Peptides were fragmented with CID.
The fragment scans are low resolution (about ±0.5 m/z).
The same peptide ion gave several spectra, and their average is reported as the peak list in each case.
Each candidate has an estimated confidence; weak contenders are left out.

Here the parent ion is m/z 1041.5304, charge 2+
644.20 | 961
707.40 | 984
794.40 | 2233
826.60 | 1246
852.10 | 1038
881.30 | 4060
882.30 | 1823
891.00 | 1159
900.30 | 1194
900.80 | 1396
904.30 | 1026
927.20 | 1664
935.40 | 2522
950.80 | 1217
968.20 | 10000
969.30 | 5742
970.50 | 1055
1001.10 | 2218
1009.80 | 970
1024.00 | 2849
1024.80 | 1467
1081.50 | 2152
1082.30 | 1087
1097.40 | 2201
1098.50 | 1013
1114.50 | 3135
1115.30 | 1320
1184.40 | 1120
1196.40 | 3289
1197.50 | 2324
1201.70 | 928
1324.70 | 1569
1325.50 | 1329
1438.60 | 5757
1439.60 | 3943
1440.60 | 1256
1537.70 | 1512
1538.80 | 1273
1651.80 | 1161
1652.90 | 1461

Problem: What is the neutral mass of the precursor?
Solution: With 1.00728 as the proton mass, (m/z − 1.00728) × 2 = 2081.046 Da.

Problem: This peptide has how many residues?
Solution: 19 amino acid residues.

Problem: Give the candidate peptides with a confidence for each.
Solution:
  VIAFNVNQDISSSM(+15.99)QTLAK (confidence 99%)

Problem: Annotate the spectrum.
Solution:
644.20  b6
707.40  y6
794.40  y7
826.60  y15^2
881.30  y8
882.30  y8+i
935.40  y17^2
968.20  y9
969.30  y9+i
1081.50  y10
1082.30  y10+i
1097.40  b10-NH3
1098.50  b10-NH3+i
1114.50  b10
1115.30  b10+i
1184.40  b11-NH3
1196.40  y11
1197.50  y11+i
1201.70  b11
1324.70  y12
1325.50  y12+i
1438.60  y13
1439.60  y13+i
1537.70  y14
1538.80  y14+i
1651.80  y15
1652.90  y15+i